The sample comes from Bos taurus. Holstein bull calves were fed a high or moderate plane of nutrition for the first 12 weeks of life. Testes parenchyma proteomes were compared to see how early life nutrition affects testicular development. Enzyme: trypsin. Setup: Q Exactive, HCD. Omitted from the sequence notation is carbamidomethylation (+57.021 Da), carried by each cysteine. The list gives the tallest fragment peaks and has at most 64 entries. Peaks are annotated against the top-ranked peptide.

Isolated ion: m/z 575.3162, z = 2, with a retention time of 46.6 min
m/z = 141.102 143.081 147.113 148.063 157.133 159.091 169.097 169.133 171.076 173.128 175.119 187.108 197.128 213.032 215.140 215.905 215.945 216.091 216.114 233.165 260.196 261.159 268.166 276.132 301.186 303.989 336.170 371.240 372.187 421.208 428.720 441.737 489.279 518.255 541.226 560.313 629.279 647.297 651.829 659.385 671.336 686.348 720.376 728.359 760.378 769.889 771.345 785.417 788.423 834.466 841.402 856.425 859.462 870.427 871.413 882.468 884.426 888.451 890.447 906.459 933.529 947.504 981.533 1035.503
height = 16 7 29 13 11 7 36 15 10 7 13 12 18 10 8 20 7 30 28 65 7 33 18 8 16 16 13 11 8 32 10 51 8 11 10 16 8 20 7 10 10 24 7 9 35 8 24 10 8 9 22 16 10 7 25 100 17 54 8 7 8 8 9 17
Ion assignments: 175.119 y1, 371.240 y3, 686.348 y6, 785.417 y7, 882.468 y8, 441.737 y8^2, 981.533 y9, 169.097 b2, 268.166 b3, 141.102 a2
Possible peptides:
  APVPVAEDVPR, 99%
Calculated mass: 1148.6190 Da; Explained intensity: 26%; Bond coverage: 6 of 10; Neutral mass: 1148.618 Da; Cleavage: one end was not made by the enzyme; Order not shown by the fragments: A1-P2, A6-D8, V9-P10